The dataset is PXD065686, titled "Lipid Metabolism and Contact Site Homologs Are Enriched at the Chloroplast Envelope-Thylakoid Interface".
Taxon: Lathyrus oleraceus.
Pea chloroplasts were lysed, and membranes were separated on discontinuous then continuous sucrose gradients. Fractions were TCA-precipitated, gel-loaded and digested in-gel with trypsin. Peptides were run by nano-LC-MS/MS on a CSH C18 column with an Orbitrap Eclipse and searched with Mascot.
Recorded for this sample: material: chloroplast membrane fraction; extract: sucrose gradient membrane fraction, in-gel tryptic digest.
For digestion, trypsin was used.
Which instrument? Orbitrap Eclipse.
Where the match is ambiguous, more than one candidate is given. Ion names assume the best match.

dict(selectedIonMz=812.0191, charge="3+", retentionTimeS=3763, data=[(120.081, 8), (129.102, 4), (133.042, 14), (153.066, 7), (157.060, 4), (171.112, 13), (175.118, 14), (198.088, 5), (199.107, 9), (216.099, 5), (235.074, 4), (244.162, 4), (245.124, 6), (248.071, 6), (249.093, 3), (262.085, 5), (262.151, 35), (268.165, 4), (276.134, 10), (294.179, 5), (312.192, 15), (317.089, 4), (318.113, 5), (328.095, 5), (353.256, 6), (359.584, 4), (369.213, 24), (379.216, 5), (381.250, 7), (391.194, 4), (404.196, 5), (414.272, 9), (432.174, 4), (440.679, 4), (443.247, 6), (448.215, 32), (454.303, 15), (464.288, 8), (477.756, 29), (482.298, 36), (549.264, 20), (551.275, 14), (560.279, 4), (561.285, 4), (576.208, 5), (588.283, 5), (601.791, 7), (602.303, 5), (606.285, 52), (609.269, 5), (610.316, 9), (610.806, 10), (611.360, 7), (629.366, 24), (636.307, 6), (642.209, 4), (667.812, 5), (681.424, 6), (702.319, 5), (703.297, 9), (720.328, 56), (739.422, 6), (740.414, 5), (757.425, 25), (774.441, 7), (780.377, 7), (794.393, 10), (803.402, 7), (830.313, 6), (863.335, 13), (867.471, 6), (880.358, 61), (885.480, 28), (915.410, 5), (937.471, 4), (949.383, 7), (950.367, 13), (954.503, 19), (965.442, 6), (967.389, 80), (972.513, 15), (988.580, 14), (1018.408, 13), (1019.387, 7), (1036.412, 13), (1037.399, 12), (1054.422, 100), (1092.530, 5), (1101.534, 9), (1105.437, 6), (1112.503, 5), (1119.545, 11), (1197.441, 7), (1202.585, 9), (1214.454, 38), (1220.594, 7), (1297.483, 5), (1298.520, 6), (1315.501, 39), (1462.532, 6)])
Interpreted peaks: y1 +R = 175.118; y2 +S = 262.151; y3 +E = 391.194; y4 +G = 448.215; y5 +T = 549.264; y6 +G = 606.285; y7 +N = 720.328; y8 +C(cam) = 880.358; y8²⁺ = 440.679; y9 +S = 967.389; y10 +S = 1054.422; y11 +C(cam) = 1214.454; y12 +T = 1315.501; y13 +M(ox) = 1462.532; b2 +TP = 199.107; b3 +L = 312.192; b4 +G = 369.213; b5 +I = 482.298; b6 +F = 629.366; b7 +Q = 757.425; b8 +Q = 885.480; b9 +S = 972.513; b10 +M(ox) = 1119.545; b11 +T = 1220.594; y2-NH3 = 245.124; y4-NH3²⁺ = 216.099; y7-H2O = 702.319; y7-NH3 = 703.297; y8-NH3 = 863.335; y8-NH3²⁺ = 432.174; y9-H2O = 949.383; y9-NH3 = 950.367; y10-H2O = 1036.412; y10-NH3 = 1037.399; y12-H2O = 1297.483; y15-H2O²⁺ = 830.313; b3-H2O = 294.179; b5-H2O = 464.288; b6-H2O = 611.360; b8-H2O = 867.471; b9-H2O = 954.503; b10-H2O = 1101.534; b11-H2O = 1202.585; a2 = 171.112; a5 = 454.303; internal SM(ox) = 235.074; internal C(cam)S = 248.071; internal M(ox)T = 249.093; internal TC(cam) = 262.085; internal PLG = 268.165; internal FQ = 276.134; internal PLGI = 381.250; imm(F) = 120.081; imm(C(cam)) = 133.042
Peptide matches:
1. TPLGIFQQSM(ox)TC(cam)SSC(cam)NGTGESR [98%]
Calculated mass: 2433.0359 Da; Error: -0.2 ppm; Explained intensity: 76%; Bonds covered: 20 of 21; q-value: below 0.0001; Species: Pisum sativum; Order not shown by the fragments: T1-P2